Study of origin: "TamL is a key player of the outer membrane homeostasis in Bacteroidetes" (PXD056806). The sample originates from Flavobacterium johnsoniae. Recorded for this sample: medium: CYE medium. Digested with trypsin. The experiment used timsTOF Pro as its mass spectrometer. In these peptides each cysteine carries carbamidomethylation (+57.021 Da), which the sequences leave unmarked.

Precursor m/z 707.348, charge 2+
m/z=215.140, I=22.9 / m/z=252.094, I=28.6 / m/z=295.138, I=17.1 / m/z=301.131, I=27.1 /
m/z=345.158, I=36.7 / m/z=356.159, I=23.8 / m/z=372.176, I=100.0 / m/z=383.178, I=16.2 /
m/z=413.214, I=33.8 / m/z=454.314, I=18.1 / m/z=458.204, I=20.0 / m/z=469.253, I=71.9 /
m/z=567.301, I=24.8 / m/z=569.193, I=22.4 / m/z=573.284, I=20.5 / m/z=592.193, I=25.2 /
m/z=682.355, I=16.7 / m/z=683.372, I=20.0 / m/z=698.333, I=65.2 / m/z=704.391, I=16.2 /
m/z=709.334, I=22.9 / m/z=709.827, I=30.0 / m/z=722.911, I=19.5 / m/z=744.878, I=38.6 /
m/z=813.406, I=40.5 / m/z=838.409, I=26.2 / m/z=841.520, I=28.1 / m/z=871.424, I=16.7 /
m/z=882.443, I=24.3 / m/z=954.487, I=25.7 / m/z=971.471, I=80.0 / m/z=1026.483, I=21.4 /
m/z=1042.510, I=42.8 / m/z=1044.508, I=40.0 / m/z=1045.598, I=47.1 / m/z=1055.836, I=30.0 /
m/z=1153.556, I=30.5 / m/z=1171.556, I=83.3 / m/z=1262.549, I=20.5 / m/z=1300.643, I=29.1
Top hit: LEEAGTMNVFFR
Reliability: 99%
Other candidates: none
Modifications: none | Elemental formula: C63H96N16O19S | Theoretical neutral mass: 1412.6758 Da | Matched intensity: 45% | Backbone bonds with an ion: 6 of 11 | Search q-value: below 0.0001 | Precursor neutral mass: 1412.681 Da | Residues whose order the peaks leave open: L1-E2, G5-T6, N8-V9, F10-R12
Identified fragments: 372.176 -> b3, 1171.556 -> y10, 971.471 -> y8, 469.253 -> y3, 698.333 -> precursor-H2O^2, 1042.510 -> y9, 813.406 -> y6, 345.158 -> internal MNV, 1153.556 -> y10-H2O, 215.140 -> a2, 682.355 -> y5